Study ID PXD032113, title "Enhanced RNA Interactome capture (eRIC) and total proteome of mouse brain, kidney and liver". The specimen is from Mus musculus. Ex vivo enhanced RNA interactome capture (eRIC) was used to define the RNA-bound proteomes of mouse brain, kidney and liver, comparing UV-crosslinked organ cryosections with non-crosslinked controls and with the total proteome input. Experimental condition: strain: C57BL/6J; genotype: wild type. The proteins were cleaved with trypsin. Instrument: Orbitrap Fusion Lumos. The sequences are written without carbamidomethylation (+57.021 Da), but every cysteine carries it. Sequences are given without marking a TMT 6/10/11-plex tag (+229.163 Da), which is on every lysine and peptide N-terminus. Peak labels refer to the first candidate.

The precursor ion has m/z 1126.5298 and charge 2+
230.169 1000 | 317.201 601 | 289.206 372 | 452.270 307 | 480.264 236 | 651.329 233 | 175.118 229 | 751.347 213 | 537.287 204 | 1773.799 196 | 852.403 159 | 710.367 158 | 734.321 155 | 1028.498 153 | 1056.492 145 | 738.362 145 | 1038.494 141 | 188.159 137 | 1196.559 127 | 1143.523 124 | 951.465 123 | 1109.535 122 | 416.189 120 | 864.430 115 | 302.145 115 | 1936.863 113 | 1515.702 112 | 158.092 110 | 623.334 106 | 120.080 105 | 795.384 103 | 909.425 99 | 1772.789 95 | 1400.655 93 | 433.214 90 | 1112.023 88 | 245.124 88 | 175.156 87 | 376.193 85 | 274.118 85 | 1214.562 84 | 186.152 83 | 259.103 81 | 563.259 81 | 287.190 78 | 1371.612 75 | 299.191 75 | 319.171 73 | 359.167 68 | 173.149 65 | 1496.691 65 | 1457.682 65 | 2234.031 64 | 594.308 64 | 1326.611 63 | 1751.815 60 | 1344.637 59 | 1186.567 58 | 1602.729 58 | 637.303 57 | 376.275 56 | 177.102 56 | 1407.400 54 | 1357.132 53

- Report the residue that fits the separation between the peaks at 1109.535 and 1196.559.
  With a residue mass of 87.032, serine (S) matches the gap of 87.024.

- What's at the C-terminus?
  R = arginine.

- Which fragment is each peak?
  175.12: y1 +R, 319.17: y3 +GS, 376.19: y4 +G, 433.21: y5 +G, 637.30: y7 +GF, 751.35: y9 +GG, 864.43: y10 +L, 951.47: y11 +S, 1038.49: y12 +S, 1109.54: y13 +A, 1196.56: y14 +S, 1400.66: y16 +GF, 1457.68: y17 +G, 1772.79: y22, 317.20: b1 +S, 480.26: b2 +Y, 537.29: b3 +G, 594.31: b4 +G, 651.33: b5 +G, 738.36: b6 +S, 795.38: b7 +G, 852.40: b8 +G, 909.43: b9 +G, 1056.49: b10 +F, 1143.52: b11 +S, 1214.56: b12 +A, 158.09: y1-NH3, 245.12: y2-NH3, 302.15: y3-NH3, 359.17: y4-NH3, 416.19: y5-NH3, 563.26: y6-NH3, 734.32: y9-NH3, 1326.61: y15-NH3, 1496.69: y18-H2O, 289.21: a1, 452.27: a2, 623.33: a5, 710.37: a6, 1028.50: a10, 1186.57: a12, 259.10: int GGGS, 120.08: imm. F, 230.17: intact tag, 1773.80: y22+i

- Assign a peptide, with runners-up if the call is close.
  1. SYGGGSGGGFSASSLGGGFGGGSR | secure, 99%

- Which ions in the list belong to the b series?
  b1, b2, b3, b4, b5, b6, b7, b8, b9, b10, b11 and b12.